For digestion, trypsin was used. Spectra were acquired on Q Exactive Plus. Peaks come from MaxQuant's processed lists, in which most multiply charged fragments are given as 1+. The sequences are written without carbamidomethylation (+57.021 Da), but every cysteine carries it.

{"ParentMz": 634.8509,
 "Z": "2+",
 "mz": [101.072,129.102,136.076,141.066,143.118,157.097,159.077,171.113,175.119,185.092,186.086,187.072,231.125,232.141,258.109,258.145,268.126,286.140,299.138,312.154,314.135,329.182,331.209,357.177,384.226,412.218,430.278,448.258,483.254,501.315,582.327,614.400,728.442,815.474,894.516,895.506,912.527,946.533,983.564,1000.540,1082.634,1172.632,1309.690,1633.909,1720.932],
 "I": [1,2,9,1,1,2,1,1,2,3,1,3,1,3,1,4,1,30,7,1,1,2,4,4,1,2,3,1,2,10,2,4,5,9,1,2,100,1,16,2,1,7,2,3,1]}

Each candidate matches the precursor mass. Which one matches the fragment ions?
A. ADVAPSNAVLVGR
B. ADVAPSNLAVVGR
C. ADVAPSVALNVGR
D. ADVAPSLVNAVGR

B: ADVAPSNLAVVGR.

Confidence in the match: 0.99
Assignments:
175.119: y1+ +R
232.141: y2+ +G
331.209: y3+ +V
430.278: y4+ +V
501.315: y5+ +A
614.400: y6+ +L
728.442: y7+ +N
815.474: y8+ +S
912.527: y9+ +P
983.564: y10+ +A
1082.634: y11+ +V
187.072: b2+ +AD
286.140: b3+ +V
357.177: b4+ +A
894.516: y9-H2O+
895.506: y9-NH3+
448.258: y9-NH3++
268.126: b3-H2O+
159.077: a2+
258.145: a3+
329.182: a4+
129.102: int VG-CO
143.118: int VA-CO
157.097: int VG
171.113: int VA
185.092: int PS
412.218: int PSNL
483.254: int PSNLA
582.327: int PSNLAV